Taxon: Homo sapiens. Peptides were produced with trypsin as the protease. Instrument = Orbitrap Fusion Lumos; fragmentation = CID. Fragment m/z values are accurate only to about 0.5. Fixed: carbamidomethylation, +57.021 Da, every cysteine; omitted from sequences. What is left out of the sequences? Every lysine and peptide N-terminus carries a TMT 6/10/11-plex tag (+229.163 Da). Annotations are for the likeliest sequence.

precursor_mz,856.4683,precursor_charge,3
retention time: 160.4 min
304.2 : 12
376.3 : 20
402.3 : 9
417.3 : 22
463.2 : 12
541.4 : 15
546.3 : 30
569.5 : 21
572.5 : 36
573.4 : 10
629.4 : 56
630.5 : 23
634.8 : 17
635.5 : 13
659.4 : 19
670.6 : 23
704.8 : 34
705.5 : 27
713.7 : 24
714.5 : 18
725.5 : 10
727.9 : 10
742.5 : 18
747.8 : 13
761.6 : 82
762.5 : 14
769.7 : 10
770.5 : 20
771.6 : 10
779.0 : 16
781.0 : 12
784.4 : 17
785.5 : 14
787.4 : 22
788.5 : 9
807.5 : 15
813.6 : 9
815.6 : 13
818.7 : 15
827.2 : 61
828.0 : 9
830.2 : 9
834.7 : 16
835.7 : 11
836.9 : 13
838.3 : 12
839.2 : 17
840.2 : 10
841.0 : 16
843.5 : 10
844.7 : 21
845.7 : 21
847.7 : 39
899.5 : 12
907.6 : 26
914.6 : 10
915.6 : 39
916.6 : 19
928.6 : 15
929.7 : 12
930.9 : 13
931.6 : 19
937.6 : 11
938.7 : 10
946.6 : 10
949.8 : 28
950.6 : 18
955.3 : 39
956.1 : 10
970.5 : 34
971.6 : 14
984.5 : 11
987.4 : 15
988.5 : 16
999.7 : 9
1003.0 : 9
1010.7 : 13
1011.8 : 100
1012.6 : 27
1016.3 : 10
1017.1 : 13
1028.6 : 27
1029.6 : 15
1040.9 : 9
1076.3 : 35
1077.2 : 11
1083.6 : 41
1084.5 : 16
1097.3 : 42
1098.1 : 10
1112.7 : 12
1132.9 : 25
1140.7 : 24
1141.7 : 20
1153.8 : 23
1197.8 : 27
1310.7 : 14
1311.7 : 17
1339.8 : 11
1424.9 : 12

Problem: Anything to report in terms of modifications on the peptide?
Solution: No, there is none to report.

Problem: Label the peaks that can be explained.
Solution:
304.2: y2
417.3: y3
541.4: b3
546.3: y4
659.4: y5
670.6: b10++
704.8: b11-H2O++
761.6: b12-H2O++
770.5: b12++ or y6-NH3
787.4: y6
788.5: y6 M+1
827.2: b13++
915.6: y7
916.6: y7 M+1
955.3: b15++
1011.8: b16++
1028.6: y8
1029.6: y8 M+1
1076.3: b17++
1132.9: b18++
1339.8: b10

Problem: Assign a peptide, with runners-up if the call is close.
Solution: PLTPLQEEMASLLQQIEIER
Confidence: 99%